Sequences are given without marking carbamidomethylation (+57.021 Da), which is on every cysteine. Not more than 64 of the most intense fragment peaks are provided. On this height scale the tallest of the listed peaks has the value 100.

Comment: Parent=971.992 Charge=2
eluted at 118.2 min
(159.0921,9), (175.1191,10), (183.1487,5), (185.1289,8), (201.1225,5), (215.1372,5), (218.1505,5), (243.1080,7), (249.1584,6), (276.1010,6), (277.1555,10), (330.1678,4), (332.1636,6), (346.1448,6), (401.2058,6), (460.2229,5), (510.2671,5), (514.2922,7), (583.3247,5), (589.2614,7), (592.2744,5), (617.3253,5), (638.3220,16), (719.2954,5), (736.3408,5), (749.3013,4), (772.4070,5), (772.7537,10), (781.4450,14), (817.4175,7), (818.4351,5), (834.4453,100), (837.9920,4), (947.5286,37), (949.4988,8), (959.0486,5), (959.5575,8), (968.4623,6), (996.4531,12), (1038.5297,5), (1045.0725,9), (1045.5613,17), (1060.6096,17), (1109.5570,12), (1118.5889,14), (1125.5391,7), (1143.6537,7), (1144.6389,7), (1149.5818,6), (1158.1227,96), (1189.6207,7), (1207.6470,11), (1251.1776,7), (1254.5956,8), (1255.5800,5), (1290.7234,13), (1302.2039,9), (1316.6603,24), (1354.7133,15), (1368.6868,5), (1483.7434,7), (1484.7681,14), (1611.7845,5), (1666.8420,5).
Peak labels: y1 +R (175.1191), y4 +STF (510.2671), y6 +GA (638.3220), y8 +PV (834.4453), y9 +L (947.5286), y10 +I (1060.6096), y11 +M[Oxidation] (1207.6470), y12 +F (1354.7133), y13 +E (1483.7434), b2 +LA (185.1289), b3 +M[Oxidation] (332.1636), b4 +Q (460.2229), b5 +E (589.2614), b6 +F (736.3408), b8 +M[Oxidation]I (996.4531), y8-NH3 (817.4175), y11-CH4SO (1143.6537), y11-H2O (1189.6207), y12-CH4SO (1290.7234), b6-NH3 (719.2954), a8 (968.4623), int(M[Oxidation]Q) (276.1010)
Matches:
1. LAM[Oxidation]QEFM[Oxidation]ILPVGASTFR, 99%
PTMs: oxidation on M3 and oxidation on M7
Formula: C87H139N21O25S2
Monoisotopic mass: 1941.9692 Da
Intensity explained: 43%
Cleavages seen: 11 of 16
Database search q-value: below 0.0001

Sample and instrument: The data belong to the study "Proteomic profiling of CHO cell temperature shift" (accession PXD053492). The sample derives from Cricetulus griseus. The sample: strain: CHO-K1 (monoclonal antibody producing); material: cells; medium: SFM-II; treatment: 37 °C (no shift). Digestion protease: trypsin. Instrument: Orbitrap Eclipse, HCD.